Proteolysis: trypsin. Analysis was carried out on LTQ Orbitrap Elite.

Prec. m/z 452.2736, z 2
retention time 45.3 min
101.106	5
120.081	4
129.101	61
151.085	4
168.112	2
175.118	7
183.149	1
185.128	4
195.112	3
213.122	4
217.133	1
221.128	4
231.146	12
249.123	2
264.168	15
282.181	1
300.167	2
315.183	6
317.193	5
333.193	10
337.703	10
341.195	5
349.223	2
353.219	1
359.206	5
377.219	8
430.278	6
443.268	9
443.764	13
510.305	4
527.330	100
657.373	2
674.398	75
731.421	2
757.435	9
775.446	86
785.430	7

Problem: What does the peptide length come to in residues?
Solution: A total of 8 residues.

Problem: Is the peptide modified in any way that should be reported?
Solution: No.

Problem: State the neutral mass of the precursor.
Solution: 902.533 Da, i.e. (m/z − 1.00728) × 2.

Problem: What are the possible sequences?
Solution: KTFPIAAR
P(correct): 99%

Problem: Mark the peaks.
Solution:
527.330: y5
775.446: y7
674.398: y6
264.168: y5(2+)
443.764: prec-NH3(2+)
337.703: y6(2+)
443.268: prec-H2O(2+)
757.435: y7-H2O
377.219: b3
175.118: y1
430.278: y4
101.106: a1
359.206: b3-H2O
317.193: y3
185.128: int(IA)
510.305: y5-NH3
213.122: b2-NH3
221.128: int(TF-CO)
120.081: Imm-F
349.223: a3
657.373: y6-NH3
300.167: y3-NH3
249.123: int(TF)
353.219: int(PIAA)
282.181: int(PIA)